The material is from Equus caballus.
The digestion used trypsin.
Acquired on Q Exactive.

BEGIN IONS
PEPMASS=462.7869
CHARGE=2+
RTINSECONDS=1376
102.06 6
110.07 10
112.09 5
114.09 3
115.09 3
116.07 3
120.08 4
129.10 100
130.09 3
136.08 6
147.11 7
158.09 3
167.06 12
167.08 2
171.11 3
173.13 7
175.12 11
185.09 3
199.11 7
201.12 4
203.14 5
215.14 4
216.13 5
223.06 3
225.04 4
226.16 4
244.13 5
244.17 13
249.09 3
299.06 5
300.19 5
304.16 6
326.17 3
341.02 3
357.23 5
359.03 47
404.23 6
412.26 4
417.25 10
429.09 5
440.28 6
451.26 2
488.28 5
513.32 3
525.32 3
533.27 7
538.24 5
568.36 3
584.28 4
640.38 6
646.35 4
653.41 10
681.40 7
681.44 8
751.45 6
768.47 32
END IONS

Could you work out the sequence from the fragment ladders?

Given a precursor m/z of 462.7869 and a charge of 2+, the neutral mass equals 923.559 Da.

y series (read from the C-terminus; start 19.018, water plus a proton):
y1 147.11: +128.09 = K
y2 244.17: +97.06 = P
y4 412.26: +168.09 = a gap (could be A + P, in either order)
y5 568.36: +156.10 = R
y6 681.44: +113.08 = L/I
y7 768.47: +87.03 = S
End of the y ladder to MH+: 156.10 = V with the terminal +57.02

b ions: N-terminus first, starting mass one proton (1.007):
b2 244.13: +243.12 = a gap (could be D + K, or R + S, in either order)
b4 513.32: +269.19 = a gap (could be L/I + R, in either order)
b6 681.40: +168.08 = a gap (could be A + P, in either order)
The whole peptide (MH+ - H2O) lies 225.16 above the last b ion, matching a gap (could be K + P, in either order)

What the steps support is [+57.0215]-VSLR<168.08>PK; they leave the rest open. Leu and Ile weigh the same, so both are written L.

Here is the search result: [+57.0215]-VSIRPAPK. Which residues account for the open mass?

- PA: calculated 168.090, observed 168.08
Calculated mass 923.555 Da; observed 923.559 Da.

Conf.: probable
Ions assigned:
112.09,Imm-R-NH3
129.10,a1
130.09,y1-NH3
147.11,y1
173.13,int SI-CO
201.12,int SI
216.13,a2
226.16,y2-H2O
244.13,b2
244.17,y2
357.23,int SIR
412.26,y4
513.32,b4
568.36,y5
653.41,a6
681.40,b6
681.44,y6
751.45,y7-NH3
768.47,y7